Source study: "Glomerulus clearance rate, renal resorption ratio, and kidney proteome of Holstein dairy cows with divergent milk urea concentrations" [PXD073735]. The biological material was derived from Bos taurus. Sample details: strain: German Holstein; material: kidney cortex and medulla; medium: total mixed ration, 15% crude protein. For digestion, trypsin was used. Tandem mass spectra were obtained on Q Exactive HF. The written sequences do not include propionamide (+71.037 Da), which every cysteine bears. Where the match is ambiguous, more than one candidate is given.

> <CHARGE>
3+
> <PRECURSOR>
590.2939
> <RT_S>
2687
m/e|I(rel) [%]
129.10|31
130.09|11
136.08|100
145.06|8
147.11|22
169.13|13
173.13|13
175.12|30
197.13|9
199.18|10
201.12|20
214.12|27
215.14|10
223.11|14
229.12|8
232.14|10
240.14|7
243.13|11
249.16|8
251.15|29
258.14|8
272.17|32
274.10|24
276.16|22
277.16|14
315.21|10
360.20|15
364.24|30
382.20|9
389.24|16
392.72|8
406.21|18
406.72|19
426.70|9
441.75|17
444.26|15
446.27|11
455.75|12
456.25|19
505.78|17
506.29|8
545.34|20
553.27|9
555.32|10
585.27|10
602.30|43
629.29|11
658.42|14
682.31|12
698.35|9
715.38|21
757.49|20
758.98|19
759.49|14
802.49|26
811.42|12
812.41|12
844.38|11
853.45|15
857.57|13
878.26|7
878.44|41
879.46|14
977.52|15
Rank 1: SGEVGGAAYVYINQQGR, probability 99%
Mods: none; Molecular formula: C76H117N23O26; Error: +3.3 ppm; Matched intensity: 33%; Bond coverage: 10 of 16; Source protein: Integrin alpha-6 (ITGA6, E1BFQ6); Residues: 383-399; Organism: Bos taurus; Measured neutral mass: 1767.860 Da; Stretches of unproven order: S1-G2, V4-A8, N13-Q14
Peak labels:
immonium Y	136.08
b2	145.06
y1	175.12
internal-VGG	214.12
y2	232.14
b3	274.10
y3	360.20
y5-NH3	585.27
y5	602.30
b8	629.29
y6-NH3	698.35
y6	715.38
y7	878.44
y8	977.52
Likely also present: YSGLRPHVVVLVATVR (3+, m/z 589.35): y4 446.27, y5 545.34, y6 658.42, y7 757.49, b7 811.42